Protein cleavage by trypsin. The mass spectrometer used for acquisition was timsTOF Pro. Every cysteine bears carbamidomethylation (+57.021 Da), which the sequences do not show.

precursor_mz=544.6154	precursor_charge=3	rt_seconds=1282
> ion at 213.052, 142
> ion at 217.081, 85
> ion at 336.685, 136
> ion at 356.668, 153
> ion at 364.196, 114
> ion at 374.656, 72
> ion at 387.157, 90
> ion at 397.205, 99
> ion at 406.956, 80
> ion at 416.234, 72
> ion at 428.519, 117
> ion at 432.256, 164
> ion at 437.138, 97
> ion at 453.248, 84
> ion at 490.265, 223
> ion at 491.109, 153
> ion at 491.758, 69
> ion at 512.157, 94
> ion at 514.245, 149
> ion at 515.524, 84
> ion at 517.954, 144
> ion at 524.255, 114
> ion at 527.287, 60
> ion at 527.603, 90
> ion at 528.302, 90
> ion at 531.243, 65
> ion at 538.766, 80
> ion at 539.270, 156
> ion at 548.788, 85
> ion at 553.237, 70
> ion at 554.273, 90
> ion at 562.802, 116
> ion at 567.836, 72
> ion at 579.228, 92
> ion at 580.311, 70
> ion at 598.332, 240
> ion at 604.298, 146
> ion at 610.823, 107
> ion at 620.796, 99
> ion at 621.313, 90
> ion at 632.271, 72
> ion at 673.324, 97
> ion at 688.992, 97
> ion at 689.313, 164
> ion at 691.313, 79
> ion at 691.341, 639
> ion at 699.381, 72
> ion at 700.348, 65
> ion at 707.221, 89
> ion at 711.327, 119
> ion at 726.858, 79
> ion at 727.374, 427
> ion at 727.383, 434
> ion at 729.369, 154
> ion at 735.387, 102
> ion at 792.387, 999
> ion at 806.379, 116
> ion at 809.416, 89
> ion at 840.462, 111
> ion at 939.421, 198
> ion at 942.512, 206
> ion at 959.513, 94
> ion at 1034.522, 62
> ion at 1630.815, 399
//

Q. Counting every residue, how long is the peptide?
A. Peptide length = 15 residues.

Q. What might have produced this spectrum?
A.
1) AREIGAELTSNDTVR (0.99)

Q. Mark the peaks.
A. 490.265 y_4, 604.298 y_5, 691.341 y_6, 792.387 y_7, 1034.522 y_9, 527.287 b_5, 598.332 b_6, 727.374 b_7, 364.196 b_7^2+, 840.462 b_8, 729.369 b_14^2+, 673.324 y_6-H2O, 453.248 b_4-NH3, 580.311 b_6-H2O, 620.796 b_12-NH3^2+, 699.381 a_7

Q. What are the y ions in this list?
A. y4, y5, y6, y7 and y9.

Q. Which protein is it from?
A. GabD, succinate-semialdehyde dehydrogenase (gabD, Q57BN6), residues 214 to 228.

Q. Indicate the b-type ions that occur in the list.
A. b5, b6, b7, b8 and b14.

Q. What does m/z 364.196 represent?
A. mz=364.196; ion=b_7^2+; description=the first 7 residues (AREIGAE), charge 2+